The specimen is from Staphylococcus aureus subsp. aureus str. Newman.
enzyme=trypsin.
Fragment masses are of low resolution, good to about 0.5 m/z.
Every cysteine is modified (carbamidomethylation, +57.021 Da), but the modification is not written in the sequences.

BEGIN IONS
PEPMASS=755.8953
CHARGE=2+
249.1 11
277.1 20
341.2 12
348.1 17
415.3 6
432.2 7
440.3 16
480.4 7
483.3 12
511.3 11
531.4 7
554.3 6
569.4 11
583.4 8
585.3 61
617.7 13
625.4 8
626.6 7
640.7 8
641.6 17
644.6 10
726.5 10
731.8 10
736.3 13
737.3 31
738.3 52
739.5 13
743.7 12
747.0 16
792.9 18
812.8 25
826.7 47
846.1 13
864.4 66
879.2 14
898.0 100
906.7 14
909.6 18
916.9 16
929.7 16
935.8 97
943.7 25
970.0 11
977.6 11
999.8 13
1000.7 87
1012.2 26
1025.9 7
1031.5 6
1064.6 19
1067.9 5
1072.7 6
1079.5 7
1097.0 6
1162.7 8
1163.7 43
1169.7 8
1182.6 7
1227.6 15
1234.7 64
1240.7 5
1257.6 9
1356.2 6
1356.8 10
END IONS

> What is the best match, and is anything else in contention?
#1 FEAYGWNYLLVK(+8.01) 99%

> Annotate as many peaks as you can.
y4 480.4, y7 943.7, y8 1000.7, y9 1163.7, y10 1234.7, b2 277.1, b3 348.1, b4 511.3, b8 1031.5, b10 1257.6, b11 1356.8, y5-H2O 625.4, b6-H2O 736.3, b10-NH3 1240.7, a2 249.1, a4 483.3, prec-H2O(2+) 747.0

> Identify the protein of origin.
Transketolase (tkt, P66962), residues 206 to 217.

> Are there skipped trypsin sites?
None present.

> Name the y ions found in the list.
y4, y7, y8, y9 and y10.